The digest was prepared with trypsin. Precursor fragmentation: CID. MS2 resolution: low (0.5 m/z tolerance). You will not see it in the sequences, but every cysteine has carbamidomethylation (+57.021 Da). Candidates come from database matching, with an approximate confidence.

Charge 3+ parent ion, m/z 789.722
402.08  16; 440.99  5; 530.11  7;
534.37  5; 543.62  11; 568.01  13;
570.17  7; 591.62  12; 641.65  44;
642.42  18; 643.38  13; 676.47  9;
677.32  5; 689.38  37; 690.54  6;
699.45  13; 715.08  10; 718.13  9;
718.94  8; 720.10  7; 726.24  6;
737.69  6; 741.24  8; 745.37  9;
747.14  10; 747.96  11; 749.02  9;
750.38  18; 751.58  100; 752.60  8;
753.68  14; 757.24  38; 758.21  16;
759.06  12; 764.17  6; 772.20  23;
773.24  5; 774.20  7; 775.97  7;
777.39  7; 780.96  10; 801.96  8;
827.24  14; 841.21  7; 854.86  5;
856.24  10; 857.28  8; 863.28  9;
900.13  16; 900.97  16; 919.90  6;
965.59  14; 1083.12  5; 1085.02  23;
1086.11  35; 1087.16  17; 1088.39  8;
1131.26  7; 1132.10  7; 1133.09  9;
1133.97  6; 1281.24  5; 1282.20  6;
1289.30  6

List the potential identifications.
DGEHEFSPADPVTEVNIKPGTK
Est. probability: 99%

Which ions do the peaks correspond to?
  402.08 y4
  530.11 y5
  757.24 y7
  856.24 y8
  699.45 y13++
  827.24 y16++
  900.97 y17++
  689.38 y19+++
  751.58 y21+++
  568.01 b5
  715.08 b6
  801.96 b7
  591.62 b11++
  1281.24 b12
  863.28 b16++
  747.14 b14-H2O++
  543.62 y10++ or b10++
  641.65 y12++ or b12++
  758.21 y7 isotope

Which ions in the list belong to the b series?
b5, b6, b7, b11, b12 and b16.

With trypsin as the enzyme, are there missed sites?
There are none.

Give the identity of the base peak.
m/z 751.58, ion y21+++, the last 21 residues (GEHEFSPADPVTEVNIKPGTK), charge 3+.

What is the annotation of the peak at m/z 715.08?
Assignment for m/z 715.08: b6, i.e. the first 6 residues (DGEHEF), charge 1+.